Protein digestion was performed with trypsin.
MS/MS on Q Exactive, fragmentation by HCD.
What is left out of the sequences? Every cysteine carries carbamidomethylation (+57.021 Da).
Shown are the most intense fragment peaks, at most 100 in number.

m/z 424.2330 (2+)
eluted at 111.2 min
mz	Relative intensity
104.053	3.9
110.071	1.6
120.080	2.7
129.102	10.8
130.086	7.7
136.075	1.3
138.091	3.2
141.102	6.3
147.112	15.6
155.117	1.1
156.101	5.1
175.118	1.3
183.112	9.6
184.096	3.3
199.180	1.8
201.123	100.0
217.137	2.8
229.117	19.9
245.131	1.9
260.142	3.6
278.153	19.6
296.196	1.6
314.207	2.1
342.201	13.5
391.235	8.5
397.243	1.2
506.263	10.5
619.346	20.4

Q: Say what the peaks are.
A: {"imm. M": 104.053, "y1-18": 129.102, "y1-17": 130.086, "y1": 147.112, "a2": 201.123, "internal IM-28": 217.137, "b2": 229.117, "internal IM": 245.131, "y2-18": 260.142, "y2": 278.153, "a3": 314.207, "b3": 342.201, "y3": 391.235, "y4": 506.263, "y5": 619.346}

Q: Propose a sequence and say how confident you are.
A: DLLDIMK 95%

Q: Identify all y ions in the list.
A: y1, y2, y3, y4 and y5.

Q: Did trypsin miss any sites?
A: No, none.

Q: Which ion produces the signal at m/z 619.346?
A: Identity of m/z 619.346: y5 - the last 5 residues (LDIMK), charge 1+.